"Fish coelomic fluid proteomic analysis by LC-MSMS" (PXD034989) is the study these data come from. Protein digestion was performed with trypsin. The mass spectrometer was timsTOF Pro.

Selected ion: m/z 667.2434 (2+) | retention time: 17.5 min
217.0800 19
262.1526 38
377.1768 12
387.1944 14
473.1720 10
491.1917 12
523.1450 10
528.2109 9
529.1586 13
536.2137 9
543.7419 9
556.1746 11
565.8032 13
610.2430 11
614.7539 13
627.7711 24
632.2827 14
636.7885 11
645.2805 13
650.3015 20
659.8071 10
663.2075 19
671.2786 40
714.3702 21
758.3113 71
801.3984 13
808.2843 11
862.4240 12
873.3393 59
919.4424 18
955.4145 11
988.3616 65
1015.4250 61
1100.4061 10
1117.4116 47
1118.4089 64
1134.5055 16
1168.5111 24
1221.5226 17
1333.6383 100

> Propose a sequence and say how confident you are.
SEEDDSYMDSR
Match confidence: confident

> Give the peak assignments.
758.3113 y6+, 988.3616 y8+, 1118.4089 y9+ isotope, 873.3393 y7+, 1117.4116 y9+, 671.2786 y5+, 262.1526 y2+, 663.2075 b6+, 217.0800 b2+, 377.1768 y3+, 491.1917 y4-NH3+

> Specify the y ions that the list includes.
y2, y3, y5, y6, y7, y8 and y9.

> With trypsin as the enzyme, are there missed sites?
It has none.